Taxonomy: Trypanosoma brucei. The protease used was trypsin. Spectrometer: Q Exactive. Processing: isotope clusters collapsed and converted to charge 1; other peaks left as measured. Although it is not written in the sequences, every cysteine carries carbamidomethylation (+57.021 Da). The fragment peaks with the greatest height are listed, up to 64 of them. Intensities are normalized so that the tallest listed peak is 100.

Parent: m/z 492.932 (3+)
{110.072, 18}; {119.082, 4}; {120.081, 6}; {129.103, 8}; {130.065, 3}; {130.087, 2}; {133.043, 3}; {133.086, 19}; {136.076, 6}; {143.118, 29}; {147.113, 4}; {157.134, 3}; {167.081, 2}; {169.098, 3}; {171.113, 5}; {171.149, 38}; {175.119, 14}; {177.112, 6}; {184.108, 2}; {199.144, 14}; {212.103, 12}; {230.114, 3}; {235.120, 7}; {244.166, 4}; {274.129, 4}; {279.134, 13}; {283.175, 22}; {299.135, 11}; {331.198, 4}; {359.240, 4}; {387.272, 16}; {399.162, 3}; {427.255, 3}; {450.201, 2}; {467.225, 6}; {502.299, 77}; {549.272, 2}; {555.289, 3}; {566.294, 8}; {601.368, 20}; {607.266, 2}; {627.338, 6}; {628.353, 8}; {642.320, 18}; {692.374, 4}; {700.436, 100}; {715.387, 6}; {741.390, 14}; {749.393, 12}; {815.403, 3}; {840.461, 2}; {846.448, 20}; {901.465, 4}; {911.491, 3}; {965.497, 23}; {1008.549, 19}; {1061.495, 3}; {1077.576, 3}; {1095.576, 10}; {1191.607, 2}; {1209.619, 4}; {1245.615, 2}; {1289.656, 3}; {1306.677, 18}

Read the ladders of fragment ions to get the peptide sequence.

Precursor (3+) at m/z 492.932: neutral mass 1475.774 Da.

The y ladder begins at 19.018 (water plus a proton) and is read from the C-terminus:
y1 147.113: +128.095 = K
y2 244.166: +97.053 = P
y3 331.198: +87.032 = S
y5 555.289: +224.091 = possibly H + S
y6 642.320: +87.031 = S
y7 741.390: +99.070 = V
y8 840.461: +99.071 = V
y9 911.491: +71.030 = A
y10 1008.549: +97.058 = P
y11 1095.576: +87.027 = S
y12 1209.619: +114.043 = N
y13 1306.677: +97.058 = P
Subtracting the last y ion from MH+: 170.10 = possibly A + V, or G + L/I

b series (read from the N-terminus; start 1.007, a proton):
b2 171.113: +170.106 = possibly A + V, or G + L/I
b? 566.294: +395.181 = a stretch of undetermined residues

The steps fix (170.106 Da)PNSPAVVS(224.091 Da)SPK, where a mass stands for residues that they leave open.

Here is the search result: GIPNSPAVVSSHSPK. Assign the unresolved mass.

The gap of 170.106 is GI, calculated 170.106.
The gap of 224.091 is SH, calculated 224.091.
Whole peptide: calculated 1475.773 Da, measured 1475.774.

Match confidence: 99%
Marked peaks: 147.113 = y1, 244.166 = y2, 331.198 = y3, 555.289 = y5, 642.320 = y6, 741.390 = y7, 840.461 = y8, 911.491 = y9, 1008.549 = y10, 1095.576 = y11, 1209.619 = y12, 1306.677 = y13, 171.113 = b2, 566.294 = b6, 129.103 = y1-H2O, 130.087 = y1-NH3, 1077.576 = y11-H2O, 1191.607 = y12-H2O, 1289.656 = y13-NH3, 549.272 = b6-NH3, 143.118 = a2, 299.135 = internal PNS, 399.162 = internal SSHS, 467.225 = internal PNSPA, 110.072 = immonium H